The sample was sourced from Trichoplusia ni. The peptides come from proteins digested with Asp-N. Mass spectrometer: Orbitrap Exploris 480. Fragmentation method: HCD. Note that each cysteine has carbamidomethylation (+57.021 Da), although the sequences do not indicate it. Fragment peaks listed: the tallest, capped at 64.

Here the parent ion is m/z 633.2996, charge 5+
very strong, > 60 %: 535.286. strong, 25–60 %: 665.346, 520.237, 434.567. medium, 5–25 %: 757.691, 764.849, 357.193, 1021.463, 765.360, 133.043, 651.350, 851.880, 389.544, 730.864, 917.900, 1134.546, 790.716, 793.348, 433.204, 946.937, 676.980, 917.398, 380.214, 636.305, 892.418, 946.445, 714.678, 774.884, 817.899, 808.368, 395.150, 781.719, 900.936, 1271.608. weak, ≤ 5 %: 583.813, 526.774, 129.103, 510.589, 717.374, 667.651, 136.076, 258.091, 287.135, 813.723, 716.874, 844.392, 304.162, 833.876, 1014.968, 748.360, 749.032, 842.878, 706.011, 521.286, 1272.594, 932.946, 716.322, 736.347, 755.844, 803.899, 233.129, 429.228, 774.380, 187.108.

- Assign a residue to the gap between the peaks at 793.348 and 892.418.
  That is a gap of 99.070, so it matches valine (V) (residue mass 99.068).

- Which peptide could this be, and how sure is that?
  TYRAHGRINPYMSSPCHIEVCLSERE, very strong, 99%

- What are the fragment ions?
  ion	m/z
imm(C(cam))	133.04
imm(Y)	136.08
internal PC	258.09
y2-NH3	287.14
y2	304.16
b9+++	357.19
b10+++	389.54
internal PCH	395.15
y3	433.20
y4	520.24
b9-NH3++	526.77
b9++	535.29
b10++	583.81
y10++	636.31
b11++	665.35
b17+++	676.98
b18+++	714.68
y11++	716.32
b12++	730.86
internal PCHIEV	736.35
y12-H2O++	755.84
b19+++	757.69
y12++	764.85
b13++	774.38
b20+++	790.72
y6	793.35
y13++	808.37
b14++	817.90
y14-H2O++	842.88
y14++	851.88
y7	892.42
y15++	917.40
y15++ isotope	917.90
b16++	946.45
b17++	1014.97
y8	1021.46
y9	1134.55
y10	1271.61

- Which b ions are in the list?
  b9, b10, b11, b12, b13, b14, b16, b17, b18, b19 and b20.